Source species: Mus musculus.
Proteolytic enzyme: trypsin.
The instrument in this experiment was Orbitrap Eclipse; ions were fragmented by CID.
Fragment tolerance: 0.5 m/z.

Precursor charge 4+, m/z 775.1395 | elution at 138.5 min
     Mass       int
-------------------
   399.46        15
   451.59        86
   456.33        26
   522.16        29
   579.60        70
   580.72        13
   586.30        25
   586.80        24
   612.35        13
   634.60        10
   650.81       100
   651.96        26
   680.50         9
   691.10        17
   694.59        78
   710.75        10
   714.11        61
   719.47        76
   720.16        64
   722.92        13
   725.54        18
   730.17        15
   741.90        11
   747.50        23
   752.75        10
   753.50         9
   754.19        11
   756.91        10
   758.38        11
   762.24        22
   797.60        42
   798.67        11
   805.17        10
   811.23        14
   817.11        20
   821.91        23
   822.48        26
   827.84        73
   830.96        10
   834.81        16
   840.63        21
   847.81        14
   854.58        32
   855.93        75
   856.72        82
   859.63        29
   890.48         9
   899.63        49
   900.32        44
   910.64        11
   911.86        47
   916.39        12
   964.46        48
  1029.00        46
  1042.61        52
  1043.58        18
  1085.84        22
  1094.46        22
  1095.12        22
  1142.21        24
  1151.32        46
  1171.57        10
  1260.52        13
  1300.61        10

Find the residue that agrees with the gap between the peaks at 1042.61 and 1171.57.
It works out to 128.96, which fits glutamate (E) (residue mass 129.04).

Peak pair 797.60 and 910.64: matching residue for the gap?
They sit 113.04 apart, and that matches leucine or isoleucine (L/I) (residue mass 113.08).

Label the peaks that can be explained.
y_4 2+ = 399.46 | y_1 = 451.59 | y_2 = 579.60 | y_2 13C = 580.72 | b_2 = 612.35 | y_8 2+ = 634.60 | y_3 = 650.81 | y_3 13C = 651.96 | y_9 2+ = 691.10 | b_3 = 725.54 | y_4 = 797.60 | y_4 13C = 798.67 | y_12 2+ = 827.84 | b_12 2+ = 830.96 | b_4 = 854.58 | y_13 2+ = 855.93 | b_13 2+ = 859.63 | y_14 2+ = 899.63 | y_5 = 910.64 | b_5 = 911.86 | b_14 2+ = 916.39 | y_15 2+ = 964.46 | y_16 2+ = 1029.00 | b_6 = 1042.61 | b_6 13C = 1043.58 | y_17 2+ = 1094.46 | b_18 2+ = 1151.32 | b_7 = 1171.57 | b_20 2+ = 1260.52 | b_8 = 1300.61

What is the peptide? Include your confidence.
- (tmtpro)-FC(cam)LEGMEESGSEGLDELIFAQK(tmtpro), secure

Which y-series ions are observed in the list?
y1, y2, y3, y4, y5, y8, y9, y12, y13, y14, y15, y16 and y17.

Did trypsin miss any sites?
None present.

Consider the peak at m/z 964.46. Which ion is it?
m/z 964.46 = y_15 2+; the last 15 residues (ESGSEGLDELIFAQK), charge 2+.